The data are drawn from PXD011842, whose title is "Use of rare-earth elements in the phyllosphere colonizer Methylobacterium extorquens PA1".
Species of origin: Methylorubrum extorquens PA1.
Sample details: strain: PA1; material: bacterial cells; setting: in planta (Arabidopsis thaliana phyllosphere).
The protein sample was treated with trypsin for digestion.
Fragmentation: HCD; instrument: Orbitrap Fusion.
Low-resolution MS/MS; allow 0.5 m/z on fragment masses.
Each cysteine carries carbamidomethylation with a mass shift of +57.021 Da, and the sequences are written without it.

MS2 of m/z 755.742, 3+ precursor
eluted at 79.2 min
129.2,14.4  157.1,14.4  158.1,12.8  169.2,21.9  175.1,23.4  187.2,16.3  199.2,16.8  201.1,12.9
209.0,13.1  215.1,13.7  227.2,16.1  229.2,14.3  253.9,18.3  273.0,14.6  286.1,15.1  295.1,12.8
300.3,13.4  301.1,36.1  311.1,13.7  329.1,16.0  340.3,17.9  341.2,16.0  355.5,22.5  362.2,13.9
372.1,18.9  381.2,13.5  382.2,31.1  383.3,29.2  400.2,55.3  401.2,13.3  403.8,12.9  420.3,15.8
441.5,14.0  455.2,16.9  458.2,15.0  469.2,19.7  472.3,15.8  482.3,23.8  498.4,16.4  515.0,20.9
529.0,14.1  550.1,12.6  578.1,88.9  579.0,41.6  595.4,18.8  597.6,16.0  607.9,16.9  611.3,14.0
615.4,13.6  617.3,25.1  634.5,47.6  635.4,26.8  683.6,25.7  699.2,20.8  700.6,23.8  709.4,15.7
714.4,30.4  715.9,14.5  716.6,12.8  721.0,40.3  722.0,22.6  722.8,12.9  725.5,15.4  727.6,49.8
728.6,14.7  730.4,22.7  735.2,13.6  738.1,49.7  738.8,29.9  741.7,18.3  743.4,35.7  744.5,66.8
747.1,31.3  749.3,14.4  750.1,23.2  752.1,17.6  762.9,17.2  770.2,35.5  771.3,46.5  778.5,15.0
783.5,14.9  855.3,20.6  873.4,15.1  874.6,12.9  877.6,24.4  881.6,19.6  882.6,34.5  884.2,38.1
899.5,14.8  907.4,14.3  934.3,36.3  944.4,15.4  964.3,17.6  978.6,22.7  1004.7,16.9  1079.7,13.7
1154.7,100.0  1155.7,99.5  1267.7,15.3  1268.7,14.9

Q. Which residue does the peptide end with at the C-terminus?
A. Arginine (R).

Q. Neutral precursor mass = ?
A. 2264.204 Da, from (m/z − 1.00728) × 3.

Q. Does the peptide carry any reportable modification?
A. No modification to report.

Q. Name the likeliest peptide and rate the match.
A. VGGDAVDIATVLPALEETNPKR
Certainty: almost certain

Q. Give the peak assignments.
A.
129.2  a2
157.1  b2
175.1  y1
311.1  b4-H2O
329.1  b4
382.2  b5-H2O
400.2  b5 or y3
578.1  y10++
615.4  y5
634.5  y11++
709.4  b8-H2O
744.5  y6
750.1  parent-H2O+++
770.2  y14++
873.4  y7
884.2  y16++
899.5  b10
1154.7  y10
1267.7  y11
1268.7  y11 M+1